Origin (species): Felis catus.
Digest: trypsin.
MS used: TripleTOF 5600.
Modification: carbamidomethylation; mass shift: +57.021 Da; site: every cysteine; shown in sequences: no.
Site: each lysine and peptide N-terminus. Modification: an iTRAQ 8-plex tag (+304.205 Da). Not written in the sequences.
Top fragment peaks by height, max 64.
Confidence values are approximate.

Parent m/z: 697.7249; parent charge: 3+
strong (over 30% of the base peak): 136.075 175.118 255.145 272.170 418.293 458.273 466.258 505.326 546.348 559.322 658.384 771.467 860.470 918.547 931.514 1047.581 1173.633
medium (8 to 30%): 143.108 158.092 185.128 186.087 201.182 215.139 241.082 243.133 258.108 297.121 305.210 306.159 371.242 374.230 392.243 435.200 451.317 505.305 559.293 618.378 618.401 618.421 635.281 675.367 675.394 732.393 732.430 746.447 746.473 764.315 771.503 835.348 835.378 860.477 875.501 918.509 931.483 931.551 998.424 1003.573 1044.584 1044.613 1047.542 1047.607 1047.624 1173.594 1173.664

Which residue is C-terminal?
Arginine [R].

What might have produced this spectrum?
- LQEGQALEFLVTSVPR: 0.99

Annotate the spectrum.
y1 +R: 175.118
y2 +P: 272.170
y3 +V: 371.242
y4 +S: 458.273
y5 +T: 559.322
y6 +V: 658.384
y7 +L: 771.467
y8 +F: 918.547
y9 +E: 1047.581
b1 +L: 418.293
b2 +Q: 546.348
b3 +E: 675.394
b4 +G: 732.430
b5 +Q: 860.477
b6 +A: 931.514
b7 +L: 1044.613
b8 +E: 1173.633
y1-NH3: 158.092
y2-NH3: 255.145
int(AL): 185.128
int(GQ): 186.087
int(LE-CO): 215.139
int(LE): 243.133
int(QE): 258.108
whole tag: 305.210

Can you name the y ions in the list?
y1, y2, y3, y4, y5, y6, y7, y8 and y9.

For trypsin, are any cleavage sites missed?
None.

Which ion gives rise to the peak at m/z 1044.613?
For m/z 1044.613, the assignment is b7: the first 7 residues (LQEGQAL), charge 1+.